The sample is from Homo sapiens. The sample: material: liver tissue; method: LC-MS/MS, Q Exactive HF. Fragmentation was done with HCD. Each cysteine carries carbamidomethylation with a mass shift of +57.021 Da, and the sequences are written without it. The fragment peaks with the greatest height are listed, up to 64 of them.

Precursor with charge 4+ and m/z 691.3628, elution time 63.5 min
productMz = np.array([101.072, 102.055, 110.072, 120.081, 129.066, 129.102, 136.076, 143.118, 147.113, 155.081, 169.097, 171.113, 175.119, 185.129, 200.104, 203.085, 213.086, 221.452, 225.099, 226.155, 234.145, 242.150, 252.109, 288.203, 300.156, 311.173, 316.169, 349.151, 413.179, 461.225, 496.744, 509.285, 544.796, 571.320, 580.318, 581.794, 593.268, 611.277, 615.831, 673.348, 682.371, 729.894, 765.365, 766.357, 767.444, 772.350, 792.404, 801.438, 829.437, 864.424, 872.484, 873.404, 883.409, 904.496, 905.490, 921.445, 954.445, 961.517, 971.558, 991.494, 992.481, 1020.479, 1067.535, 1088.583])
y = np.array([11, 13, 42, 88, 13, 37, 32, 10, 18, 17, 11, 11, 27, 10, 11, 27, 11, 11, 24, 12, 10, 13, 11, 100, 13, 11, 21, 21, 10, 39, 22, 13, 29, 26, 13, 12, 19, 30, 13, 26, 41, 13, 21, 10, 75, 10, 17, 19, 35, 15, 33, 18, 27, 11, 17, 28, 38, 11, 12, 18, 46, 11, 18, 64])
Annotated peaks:
  175.12 y1 +R
  288.20 y2 +L
  571.32 y5 +PAD
  767.44 y7 +PV
  904.50 y8 +H
  1088.58 y10 +PS
  544.80 y10²⁺
  580.32 y11²⁺ +A
  615.83 y12²⁺ +A
  673.35 y13²⁺ +D
  729.89 y14²⁺ +L
  829.44 y17²⁺ +GAA
  225.10 b2 +SH
  413.18 b4 +TS
  611.28 b6 +PT
  864.42 b9 +PGV
  921.45 b10 +G
  461.23 b10²⁺
  992.48 b11 +A
  496.74 b11²⁺
  581.79 b13²⁺ +LG
  593.27 b6-H2O
  101.07 int(GA-CO)
  129.07 int(GA)
  143.12 int(LG-CO)
  155.08 int(PG)
  169.10 int(AP)
  171.11 int(LG)
  185.13 int(AL)
  200.10 int(GAA)
  242.15 int(GAL)
  300.16 int(ALD)
  311.17 int(PGVG)
  110.07 imm H
Suggested sequence: SHTSPTPGVGALGAALDAAPSHPVPADLR (0.99)
Calculated mass: 2761.4147 Da
Error: +2.7 ppm
Organism: Homo sapiens
Neutral mass: 2761.422 Da